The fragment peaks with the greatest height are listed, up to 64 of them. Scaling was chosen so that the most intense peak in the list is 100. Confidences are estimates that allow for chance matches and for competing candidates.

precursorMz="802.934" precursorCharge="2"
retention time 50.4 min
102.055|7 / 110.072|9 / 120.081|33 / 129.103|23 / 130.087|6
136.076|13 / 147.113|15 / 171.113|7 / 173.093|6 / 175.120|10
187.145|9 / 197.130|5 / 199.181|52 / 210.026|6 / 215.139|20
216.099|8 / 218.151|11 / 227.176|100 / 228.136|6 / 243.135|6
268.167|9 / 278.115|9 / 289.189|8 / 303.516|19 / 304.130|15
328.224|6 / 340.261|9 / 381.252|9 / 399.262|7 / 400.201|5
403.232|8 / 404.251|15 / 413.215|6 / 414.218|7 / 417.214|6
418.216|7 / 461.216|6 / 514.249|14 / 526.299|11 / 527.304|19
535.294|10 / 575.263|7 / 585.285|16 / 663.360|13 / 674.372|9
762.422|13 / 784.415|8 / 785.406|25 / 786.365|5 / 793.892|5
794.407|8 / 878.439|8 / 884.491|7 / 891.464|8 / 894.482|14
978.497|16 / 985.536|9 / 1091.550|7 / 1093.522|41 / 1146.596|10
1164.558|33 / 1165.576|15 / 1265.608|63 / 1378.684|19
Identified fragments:
m/z 147.11: y1
m/z 404.25: y4
m/z 535.29: y5
m/z 762.42: y7
m/z 891.46: y8
m/z 978.50: y9
m/z 1093.52: y10
m/z 1164.56: y11
m/z 1265.61: y12
m/z 1378.68: y13
m/z 227.18: b2
m/z 340.26: b3
m/z 129.10: y1-H2O
m/z 130.09: y1-NH3
m/z 199.18: a2
m/z 173.09: int(TA)
m/z 187.15: int(IT-CO)
m/z 197.13: int(IT-H2O)
m/z 215.14: int(IT)
m/z 228.14: int(VQ)
m/z 328.22: int(LIT)
m/z 399.26: int(LITA)
m/z 102.06: imm E
ID: ILITADSEVQMGSIK
Est. probability: 99%
PTMs: none
Elemental formula: C69H121N17O24S
Bond coverage: 10 of 14
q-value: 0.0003
Source protein: Ribonuclease J (rnj, A0ABT6TJX5)

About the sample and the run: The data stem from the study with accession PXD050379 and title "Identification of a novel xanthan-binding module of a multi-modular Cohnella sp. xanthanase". Biological source: Cohnella sp. Conditions of this sample: strain: 56 VKM B-36720; genome: JAZDQE000000000; material: culture supernatant (secretome); extract: in-gel tryptic digest. Proteins were subjected to digestion with trypsin. Run on Q Exactive HF, fragmented with HCD.